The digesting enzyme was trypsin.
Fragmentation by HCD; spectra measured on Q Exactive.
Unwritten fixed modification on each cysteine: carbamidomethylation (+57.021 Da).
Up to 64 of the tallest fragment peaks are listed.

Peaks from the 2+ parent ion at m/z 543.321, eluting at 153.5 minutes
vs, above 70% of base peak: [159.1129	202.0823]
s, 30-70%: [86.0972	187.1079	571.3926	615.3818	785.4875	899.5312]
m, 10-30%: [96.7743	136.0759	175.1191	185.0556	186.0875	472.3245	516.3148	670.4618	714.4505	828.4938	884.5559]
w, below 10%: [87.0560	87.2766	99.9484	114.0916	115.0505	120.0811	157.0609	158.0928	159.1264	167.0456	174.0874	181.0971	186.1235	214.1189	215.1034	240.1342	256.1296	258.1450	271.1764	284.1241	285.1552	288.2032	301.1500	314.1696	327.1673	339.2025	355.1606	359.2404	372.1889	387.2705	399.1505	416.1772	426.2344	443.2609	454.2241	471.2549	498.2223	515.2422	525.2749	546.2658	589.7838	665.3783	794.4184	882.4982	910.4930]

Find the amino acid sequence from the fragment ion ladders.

Given a precursor m/z of 543.321 and a charge of 2+, the neutral mass equals 1084.627 Da.

In the y series, reading runs from the C-terminus and begins at water plus a proton (19.018):
y1 175.1191: +156.1013 = R
y2 288.2032: +113.0841 = L/I
y3 387.2705: +99.0673 = V
y4 516.3148: +129.0443 = E
y5 615.3818: +99.0670 = V
y6 714.4505: +99.0687 = V
y7 828.4938: +114.0433 = N
y8 899.5312: +71.0374 = A
The gap from the last y ion to the whole peptide (MH+) is 186.10, which corresponds to a gap that could be S + V

b ladder as read from the N-terminus, with a proton (1.007) as the base:
b2 187.1079: +186.1006 = a gap that could be S + V
b3 258.1450: +71.0371 = A
b4 372.1889: +114.0439 = N
b5 471.2549: +99.0660 = V

Combined: (186.1006 Da)ANVVEVLR. These steps give only the mass of each gap. Any L could be I.

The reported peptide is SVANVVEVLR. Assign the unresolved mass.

186.1006 = SV (calculated 186.100)
Its calculated mass is 1084.624 Da, and the precursor gives 1084.627.

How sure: 0.99
Identified fragments:
175.1191	y1
288.2032	y2
387.2705	y3
516.3148	y4
615.3818	y5
714.4505	y6
828.4938	y7
899.5312	y8
187.1079	b2
258.1450	b3
372.1889	b4
471.2549	b5
158.0928	y1-NH3
271.1764	y2-NH3
882.4982	y8-NH3
240.1342	b3-H2O
355.1606	b4-NH3
159.1129	a2
443.2609	a5
186.0875	int(AN)
186.1235	int(NV-CO)
214.1189	int(NV)
285.1552	int(VAN)
86.0972	imm. L/I
87.0560	imm. N